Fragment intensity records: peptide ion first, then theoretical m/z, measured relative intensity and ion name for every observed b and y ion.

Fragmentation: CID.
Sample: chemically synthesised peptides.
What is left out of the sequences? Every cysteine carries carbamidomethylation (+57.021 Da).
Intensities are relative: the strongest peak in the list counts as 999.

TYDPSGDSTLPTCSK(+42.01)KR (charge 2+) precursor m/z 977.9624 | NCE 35
516.29 20 y8^2
560.35 20 y4
610.33 60 y10^2
667.84 20 y11^2
720.38 20 y5
736.28 60 b7
739.87 40 y13^2
788.39 999 y14^2
821.43 50 y6
826.86 10 b15^2
845.91 70 y15^2
918.48 450 y7
924.36 30 b9
927.44 20 y16^2
1031.57 70 y8
1037.44 60 b10
1219.65 160 y10
1391.69 30 y12
1478.73 20 y13
1575.78 10 y14

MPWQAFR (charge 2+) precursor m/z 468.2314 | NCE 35
175.12 20 y1
229.10 30 b2
322.19 50 y2
354.18 220 y5^2
393.22 150 y3
402.71 999 y6^2
415.18 70 b3
521.28 180 y4
543.24 40 b4
614.28 20 b5
707.36 320 y5
761.34 10 b6
804.42 300 y6

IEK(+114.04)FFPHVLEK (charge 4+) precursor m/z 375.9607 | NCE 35
147.11 10 y1
243.13 190 b2
244.66 30 y4^2
313.19 20 y5^2
316.67 20 b4^2
338.51 30 b7^3
339.52 20 y8^3
361.71 859 y6^2
389.24 20 y3
390.21 30 b5^2
420.24 999 y9^3
435.25 100 y7^2
438.73 60 b6^2
463.25 829 y10^3
485.27 20 b3
488.31 30 y4
507.26 20 b7^2
508.78 80 y8^2
556.80 20 b8^2
722.42 30 y6

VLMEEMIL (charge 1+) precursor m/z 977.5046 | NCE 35
473.24 30 b4
602.29 70 b5
634.31 60 y5
733.33 450 b6
765.35 30 y6
846.41 999 b7
878.44 10 y7

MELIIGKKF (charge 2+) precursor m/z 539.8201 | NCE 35
166.09 361 y1
261.09 611 b2
294.18 278 y2
374.17 860 b3
393.23 55 b7^2
409.78 444 y7^2
422.28 28 y3
457.28 999 b8^2
474.30 139 y8^2
479.30 527 y4
487.26 416 b4
592.38 805 y5
600.34 166 b5
657.36 111 b6
705.47 416 y6
785.46 139 b7
818.55 555 y7
913.55 444 b8

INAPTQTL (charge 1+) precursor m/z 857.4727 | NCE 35
299.17 20 b3
361.21 30 y3
396.22 20 b4
462.26 30 y4
497.27 110 b5
559.31 999 y5
625.33 300 b6
630.35 929 y6
726.38 629 b7
744.39 220 y7

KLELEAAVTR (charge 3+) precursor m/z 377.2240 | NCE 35
175.12 539 y1
188.12 250 y3^2
223.64 420 y4^2
242.19 60 b2
259.16 849 y5^2
276.17 939 y2
307.18 340 b5^2
323.68 40 y6^2
342.70 789 b6^2
371.23 30 b3
427.75 400 b8^2
444.74 30 y8^2
446.27 739 y4
478.28 180 b9^2
484.31 320 b4
501.28 20 y9^2
517.31 519 y5
613.36 869 b5
684.39 999 b6
755.43 350 b7